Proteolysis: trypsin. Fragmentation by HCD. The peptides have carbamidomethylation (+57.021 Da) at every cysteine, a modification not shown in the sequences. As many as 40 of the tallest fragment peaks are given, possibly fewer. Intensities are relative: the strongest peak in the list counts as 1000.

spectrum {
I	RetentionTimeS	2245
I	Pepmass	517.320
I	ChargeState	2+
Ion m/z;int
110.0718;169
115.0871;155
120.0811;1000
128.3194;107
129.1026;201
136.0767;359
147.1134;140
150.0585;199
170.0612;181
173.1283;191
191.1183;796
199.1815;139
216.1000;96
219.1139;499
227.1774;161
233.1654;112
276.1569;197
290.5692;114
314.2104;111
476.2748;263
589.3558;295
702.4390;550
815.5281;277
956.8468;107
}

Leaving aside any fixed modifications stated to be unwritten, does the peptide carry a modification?
No, there is none to report.

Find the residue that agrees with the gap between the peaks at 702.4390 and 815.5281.
For a gap of 113.0891, the match is leucine or isoleucine (L/I), with residue mass 113.0841.

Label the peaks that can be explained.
{"147.11": "y1", "276.16": "y2", "476.27": "y4", "589.36": "y5", "702.44": "y6", "815.53": "y7", "219.11": "b2", "129.10": "y1-18", "191.12": "a2", "199.18": "int(IL-28)", "227.18": "int(IL)", "314.21": "int(LLS)", "120.08": "imm(F)"}

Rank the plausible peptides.
AFILLSIEK
Match confidence: confident, 99%

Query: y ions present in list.
y1, y2, y4, y5, y6 and y7.

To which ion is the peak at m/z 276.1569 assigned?
m/z 276.1569 is due to y2, that is, the last 2 residues (EK), charge 1+.

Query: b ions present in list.
b2.

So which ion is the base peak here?
mz=120.0811; ion=imm(F); description=the immonium ion of phenylalanine